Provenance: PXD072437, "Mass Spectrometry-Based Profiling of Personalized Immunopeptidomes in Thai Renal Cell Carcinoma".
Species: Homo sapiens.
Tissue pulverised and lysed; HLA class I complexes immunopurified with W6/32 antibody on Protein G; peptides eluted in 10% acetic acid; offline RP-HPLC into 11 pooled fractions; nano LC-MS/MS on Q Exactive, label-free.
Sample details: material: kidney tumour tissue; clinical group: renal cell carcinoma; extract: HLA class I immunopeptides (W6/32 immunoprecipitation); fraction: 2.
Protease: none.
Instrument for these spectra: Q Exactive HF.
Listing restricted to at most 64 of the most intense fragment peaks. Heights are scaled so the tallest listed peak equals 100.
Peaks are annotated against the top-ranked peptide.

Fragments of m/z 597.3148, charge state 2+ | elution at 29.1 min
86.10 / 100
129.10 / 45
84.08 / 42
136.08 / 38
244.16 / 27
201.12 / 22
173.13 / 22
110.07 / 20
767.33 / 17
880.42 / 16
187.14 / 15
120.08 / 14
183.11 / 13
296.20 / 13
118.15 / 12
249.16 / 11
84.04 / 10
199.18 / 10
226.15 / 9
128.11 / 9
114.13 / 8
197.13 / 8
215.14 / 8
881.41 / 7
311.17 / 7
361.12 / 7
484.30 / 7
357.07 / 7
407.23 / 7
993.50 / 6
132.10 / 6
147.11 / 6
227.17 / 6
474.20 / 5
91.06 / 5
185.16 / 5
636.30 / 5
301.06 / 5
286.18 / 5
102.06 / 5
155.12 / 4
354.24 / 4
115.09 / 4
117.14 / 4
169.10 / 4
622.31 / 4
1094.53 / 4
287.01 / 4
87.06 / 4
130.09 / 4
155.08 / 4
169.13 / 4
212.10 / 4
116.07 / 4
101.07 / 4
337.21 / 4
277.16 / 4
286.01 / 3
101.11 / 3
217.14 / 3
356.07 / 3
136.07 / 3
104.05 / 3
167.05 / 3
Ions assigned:
147.11 → y(1) +K
244.16 → y(2) +P
407.23 → y(3) +Y
636.30 → y(5) +ND
767.33 → y(6) +M
880.42 → y(7) +I
993.50 → y(8) +I
201.12 → b(2) +VT
129.10 → y(1)-18
130.09 → y(1)-17
226.15 → y(2)-18
183.11 → b(2)-18
296.20 → b(3)-18
173.13 → a(2)
187.14 → int. TI-28
197.13 → int. TI-18
199.18 → int. II-28
215.14 → int. TI
227.17 → int. II
361.12 → int. MND
474.20 → int. IMND
84.08 → immonium K-17
86.10 → immonium L/I
87.06 → immonium N
101.11 → immonium K
104.05 → immonium M
136.08 → immonium Y
Potential peptides:
#1 VTIIMNDYPK (prob. 0.75)
#2 VTILMNDYPK (prob. 0.25)
The sequence fits with Ile and with Leu.
Observed mass: 1192.615 Da